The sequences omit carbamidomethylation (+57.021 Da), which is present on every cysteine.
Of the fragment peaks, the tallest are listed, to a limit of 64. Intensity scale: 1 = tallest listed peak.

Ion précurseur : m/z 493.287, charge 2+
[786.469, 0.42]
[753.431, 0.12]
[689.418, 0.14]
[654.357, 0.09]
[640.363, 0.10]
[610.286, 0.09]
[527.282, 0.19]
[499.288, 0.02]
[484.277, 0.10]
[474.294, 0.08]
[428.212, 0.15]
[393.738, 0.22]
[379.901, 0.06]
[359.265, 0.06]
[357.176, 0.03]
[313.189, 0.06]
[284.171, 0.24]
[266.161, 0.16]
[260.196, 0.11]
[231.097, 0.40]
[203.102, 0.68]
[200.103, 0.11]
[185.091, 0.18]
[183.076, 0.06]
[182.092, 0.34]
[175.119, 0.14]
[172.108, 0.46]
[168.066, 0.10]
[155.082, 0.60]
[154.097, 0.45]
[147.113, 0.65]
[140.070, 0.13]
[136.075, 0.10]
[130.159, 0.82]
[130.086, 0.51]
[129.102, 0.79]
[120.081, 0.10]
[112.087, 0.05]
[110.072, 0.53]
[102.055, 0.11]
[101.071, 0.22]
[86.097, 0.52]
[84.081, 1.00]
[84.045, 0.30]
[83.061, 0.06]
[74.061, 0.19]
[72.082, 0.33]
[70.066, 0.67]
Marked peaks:
P immonium: 70.066
V immonium: 72.082
Q-NH3 immonium: 84.045
K-NH3 immonium: 84.081
L/I immonium: 86.097
a1: 101.071
y1-H2O: 129.102
y1-NH3: 130.086
y1: 147.113
a2: 172.108
b2-H2O: 182.092
b2-NH3: 183.076
b2: 200.103
y2: 260.196
int(PSK): 313.189
y3: 359.265
y7²⁺: 393.738
int(PSKD): 428.212
y4: 474.294
p-H2O²⁺: 484.277
int(PSKDV): 527.282
b6-NH3: 610.286
int(PSKDVL): 640.363
y6: 689.418
y7: 786.469
Putative IDs:
- QAPSKDVLK - very strong
Modified residues: none; Formula: C43H76N12O14; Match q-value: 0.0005; Measured neutral mass: 984.559 Da; Order not shown by the fragments: Q1-A2, S4-K5

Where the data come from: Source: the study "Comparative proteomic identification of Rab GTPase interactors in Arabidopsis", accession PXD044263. The specimen is from Arabidopsis thaliana. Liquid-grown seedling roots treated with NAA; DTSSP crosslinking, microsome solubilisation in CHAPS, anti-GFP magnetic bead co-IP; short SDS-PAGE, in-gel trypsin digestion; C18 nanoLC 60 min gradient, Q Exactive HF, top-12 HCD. The sample: strain: Col-0; material: roots; treatment: naphthyl acetic acid; dose: 5 µM; time: 3 days after treatment (17 days growth); medium: 0.3x Murashige and Skoog, 1% sucrose, liquid; extract: anti-GFP co-immunoprecipitation of crosslinked microsomes. The sample was digested using trypsin.